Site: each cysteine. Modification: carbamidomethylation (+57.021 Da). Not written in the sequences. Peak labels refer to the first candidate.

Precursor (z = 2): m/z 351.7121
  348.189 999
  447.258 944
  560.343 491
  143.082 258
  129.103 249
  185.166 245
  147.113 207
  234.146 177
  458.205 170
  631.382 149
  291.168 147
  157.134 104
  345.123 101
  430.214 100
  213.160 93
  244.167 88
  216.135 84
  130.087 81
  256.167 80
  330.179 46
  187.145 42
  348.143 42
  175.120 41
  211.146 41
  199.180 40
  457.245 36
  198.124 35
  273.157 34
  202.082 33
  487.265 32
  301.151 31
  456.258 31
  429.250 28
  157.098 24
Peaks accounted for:
ion	m/z
y1	147.113
y2	234.146
y3	291.168
y4	348.189
y5	447.258
y6	560.343
y7	631.382
b2	143.082
b3	256.167
y1-H2O	129.103
y1-NH3	130.087
y2-H2O	216.135
y3-H2O	273.157
y4-H2O	330.179
y5-H2O	429.250
internal VG	157.098
internal IV-CO	185.166
internal GGS	202.082
internal IV	213.160
internal VGGS	301.151
Possible identities:
1. AAIVGGSK: 99%
Modifications: none
Calculated mass: 701.4072 Da
Mass error: +3.5 ppm
Share of listed intensity explained: 83%
Bonds covered: 7 of 7
Observed mass: 701.410 Da
Order taken from the database: none

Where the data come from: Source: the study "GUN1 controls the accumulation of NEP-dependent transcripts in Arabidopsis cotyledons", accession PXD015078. The sample was taken from Arabidopsis thaliana. The sample: strain: Col-0; genotype: wild type; material: seedlings (cotyledons); treatment: none (no lincomycin); time: 6 days after sowing; extract: soluble protein fraction. Protease: trypsin. Data acquired on Q Exactive.